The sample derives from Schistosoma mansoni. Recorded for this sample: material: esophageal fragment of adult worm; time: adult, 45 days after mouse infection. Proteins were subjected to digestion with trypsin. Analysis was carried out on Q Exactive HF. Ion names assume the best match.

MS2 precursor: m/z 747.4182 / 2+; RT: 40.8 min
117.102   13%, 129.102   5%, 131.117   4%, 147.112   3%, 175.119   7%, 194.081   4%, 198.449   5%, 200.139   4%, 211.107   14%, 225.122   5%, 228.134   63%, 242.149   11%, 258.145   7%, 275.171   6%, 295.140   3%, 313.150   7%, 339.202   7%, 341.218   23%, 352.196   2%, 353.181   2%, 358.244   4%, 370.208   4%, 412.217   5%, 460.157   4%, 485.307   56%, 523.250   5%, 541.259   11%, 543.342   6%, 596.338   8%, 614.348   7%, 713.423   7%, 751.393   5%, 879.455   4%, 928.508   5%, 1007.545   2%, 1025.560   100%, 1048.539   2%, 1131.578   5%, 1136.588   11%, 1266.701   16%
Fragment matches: y1 +K 147.112, y2 +Q 275.171, y4 +PI 485.307, y5 +E 614.348, y6 +V 713.423, y8 +SQ 928.508, y9 +P 1025.560, y11 +LQ 1266.701, b2 +VQ 228.134, b3 +L 341.218, y1-H2O 129.102, y2-NH3 258.145, y5-H2O 596.338, y9-H2O 1007.545, y10-NH3 1136.588, b2-NH3 211.107, a2 200.139, int. QL 242.149, int. QPS-H2O 295.140, int. QPS 313.150, int. LQP 339.202, int. QLQ 370.208, int. PSQV 412.217, int. PSQVE 541.259
Putative IDs:
1) VQLQPSQVEPIQK [0.99]
Modifications: none
Calculated mass: 1492.8249 Da
Precursor mass error: -2.1 ppm
Matched intensity: 83%
Backbone bonds with an ion: 9 of 12
Order not shown by the fragments: V1-Q2, S6-Q7, P10-I11